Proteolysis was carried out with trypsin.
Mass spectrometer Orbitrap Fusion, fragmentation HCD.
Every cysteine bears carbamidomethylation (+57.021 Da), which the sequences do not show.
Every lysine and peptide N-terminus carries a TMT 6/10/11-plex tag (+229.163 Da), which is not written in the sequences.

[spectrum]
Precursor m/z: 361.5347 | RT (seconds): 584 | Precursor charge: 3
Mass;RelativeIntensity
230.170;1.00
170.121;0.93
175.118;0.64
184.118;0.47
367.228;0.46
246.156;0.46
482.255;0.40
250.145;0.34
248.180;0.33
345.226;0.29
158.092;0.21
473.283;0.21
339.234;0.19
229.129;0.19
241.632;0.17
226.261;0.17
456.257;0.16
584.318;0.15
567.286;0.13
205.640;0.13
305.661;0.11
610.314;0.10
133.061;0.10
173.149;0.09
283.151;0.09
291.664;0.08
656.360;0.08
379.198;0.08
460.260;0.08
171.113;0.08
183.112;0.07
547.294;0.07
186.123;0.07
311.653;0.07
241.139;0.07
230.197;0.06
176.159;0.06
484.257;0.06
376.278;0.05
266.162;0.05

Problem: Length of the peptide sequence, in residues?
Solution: Peptide length = 7 residues.

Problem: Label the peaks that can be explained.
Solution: y1-NH3 158.09 | VA internal 171.11 | y1 175.12 | b1++ 184.12 | y2-NH3 229.13 | whole tag 230.17 | b2++ 241.63 | y2 246.16 | b3++ 305.66 | a1 339.23 | y3 345.23 | b1 367.23 | y4-NH3 456.26 | y4 473.28 | b2 482.26 | y5-NH3 584.32 | b3 610.31

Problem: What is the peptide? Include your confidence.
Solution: HDQQVAR, probability 99%

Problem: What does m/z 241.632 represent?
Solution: m/z: 241.632 | Ion: b2++ | Description: the first 2 residues (HD), charge 2+